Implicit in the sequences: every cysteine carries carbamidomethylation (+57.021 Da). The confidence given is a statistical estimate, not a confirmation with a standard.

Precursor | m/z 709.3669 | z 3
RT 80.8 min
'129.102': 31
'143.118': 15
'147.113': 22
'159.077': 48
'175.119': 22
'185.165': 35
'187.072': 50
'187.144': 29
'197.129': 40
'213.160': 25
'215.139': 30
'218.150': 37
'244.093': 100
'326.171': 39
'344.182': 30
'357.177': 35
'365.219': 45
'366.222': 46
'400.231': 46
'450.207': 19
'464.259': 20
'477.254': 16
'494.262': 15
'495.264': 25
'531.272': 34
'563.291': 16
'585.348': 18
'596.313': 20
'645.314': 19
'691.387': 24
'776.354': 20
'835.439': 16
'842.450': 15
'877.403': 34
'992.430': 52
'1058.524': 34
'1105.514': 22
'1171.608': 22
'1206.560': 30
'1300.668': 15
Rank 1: DAGEGLLAVQ[Deamidated]ITDQEGKPQR
Certainty: 60%
Runners-up: DAGEGLLAVQITDQEGKPQR picked at isotope +1 (25%)
Protein match: Filamin-B (Flnb, Q80X90) | Taxon: Mus musculus
Annotation (first sequence): 175.12 (y1), 400.23 (y3), 585.35 (y5), 842.45 (y7), 1058.52 (y9), 1171.61 (y10), 187.07 (b2), 244.09 (b3), 159.08 (a2), 326.17 (int Q[Deamidated]IT-H2O), 344.18 (int Q[Deamidated]IT), 357.18 (int GEGL)

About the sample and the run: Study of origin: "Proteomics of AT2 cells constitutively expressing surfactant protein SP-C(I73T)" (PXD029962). organism=Mus musculus. Sample conditions: strain: C57BL/6J; material: isolated lung alveolar type 2 cells; genotype: wild type (WT/CreERT). Proteolysis was carried out with trypsin. Peptides were fragmented with HCD and the spectra were recorded on Q Exactive HF.